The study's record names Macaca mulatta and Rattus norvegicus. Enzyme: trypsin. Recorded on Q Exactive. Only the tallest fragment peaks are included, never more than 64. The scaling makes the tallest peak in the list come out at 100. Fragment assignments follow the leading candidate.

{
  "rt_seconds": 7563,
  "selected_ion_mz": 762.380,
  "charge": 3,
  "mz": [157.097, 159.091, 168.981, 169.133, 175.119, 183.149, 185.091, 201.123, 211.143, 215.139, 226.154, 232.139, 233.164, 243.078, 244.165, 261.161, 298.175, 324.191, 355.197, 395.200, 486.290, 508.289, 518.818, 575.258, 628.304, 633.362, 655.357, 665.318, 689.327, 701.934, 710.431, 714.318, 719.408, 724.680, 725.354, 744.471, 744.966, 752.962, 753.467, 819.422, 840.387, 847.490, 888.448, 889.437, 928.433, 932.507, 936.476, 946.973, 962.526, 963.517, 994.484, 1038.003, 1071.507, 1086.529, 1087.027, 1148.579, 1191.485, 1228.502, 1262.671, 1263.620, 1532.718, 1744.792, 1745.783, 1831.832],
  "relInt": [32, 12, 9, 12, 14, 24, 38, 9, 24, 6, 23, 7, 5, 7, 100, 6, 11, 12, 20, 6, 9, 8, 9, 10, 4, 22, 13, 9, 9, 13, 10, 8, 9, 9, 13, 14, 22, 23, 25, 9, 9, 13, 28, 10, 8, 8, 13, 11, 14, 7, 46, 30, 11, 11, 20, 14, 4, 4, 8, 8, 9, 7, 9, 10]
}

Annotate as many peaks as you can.
y2+ +PK (244.17) | y4+ +LE (486.29) | y5+ +F (633.36) | y7+ +TL (847.49) | y8+ +D (962.53) | y10+ +GE (1148.58) | y11+ +D (1263.62) | y15++ (888.45) | y17++ +PD (994.48) | y18++ +S (1038.00) | y19++ +P (1086.53) | b2+ +LP (211.14) | b3+ +S (298.18) | y2-H2O+ (226.15) | y3-H2O+ (355.20) | a2+ (183.15) | int(PDIRQD) (725.35) | y19++ M+1 (1087.03)

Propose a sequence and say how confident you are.
- LPSPDIRQDDGEDTLFLEPK (confidence 0.99)

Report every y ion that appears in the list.
y2, y4, y5, y7, y8, y10, y11, y15, y17, y18 and y19.

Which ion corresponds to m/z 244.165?
The ion y2+ gives the peak at m/z 244.165; it corresponds to the last 2 residues (PK), charge 1+.

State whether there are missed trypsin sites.
1 altogether: after R7.

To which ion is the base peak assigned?
Ion y2+ is the peak at m/z 244.165: the last 2 residues (PK), charge 1+.